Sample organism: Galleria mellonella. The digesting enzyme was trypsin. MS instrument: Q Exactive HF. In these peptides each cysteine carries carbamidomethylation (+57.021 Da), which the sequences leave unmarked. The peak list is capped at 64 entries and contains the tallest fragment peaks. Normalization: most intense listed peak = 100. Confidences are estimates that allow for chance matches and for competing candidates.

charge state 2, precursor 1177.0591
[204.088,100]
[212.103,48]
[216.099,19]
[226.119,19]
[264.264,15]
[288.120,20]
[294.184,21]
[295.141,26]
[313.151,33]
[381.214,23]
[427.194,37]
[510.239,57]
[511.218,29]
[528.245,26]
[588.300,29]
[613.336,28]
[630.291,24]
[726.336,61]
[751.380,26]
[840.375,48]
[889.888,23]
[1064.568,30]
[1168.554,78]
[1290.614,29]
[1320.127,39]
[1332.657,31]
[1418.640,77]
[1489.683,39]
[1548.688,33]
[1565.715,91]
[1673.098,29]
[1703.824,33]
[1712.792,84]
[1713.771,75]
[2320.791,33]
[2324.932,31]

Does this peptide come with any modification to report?
No reportable modification.

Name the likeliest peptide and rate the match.
  PNTNTLFFSYSLQNSEESFK [99%]

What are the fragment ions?
b_2 (212.103) | int(NT) (216.099) | y_2 (294.184) | b_3-H2O (295.141) | b_3 (313.151) | y_3 (381.214) | b_4 (427.194) | b_5-H2O (510.239) | b_5-NH3 (511.218) | b_5 (528.245) | y_6 (726.336) | y_7 (840.375) | y_10 (1168.554) | y_12 (1418.640) | y_13-NH3 (1548.688) | y_13 (1565.715) | y_14 (1712.792)

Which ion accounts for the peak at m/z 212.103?
m/z 212.103 is labelled b_2, which refers to the first 2 residues (PN), charge 1+.

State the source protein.
Ommochrome-binding protein-like (LOC113515377, A0A6J1WT18), residues 48 to 67.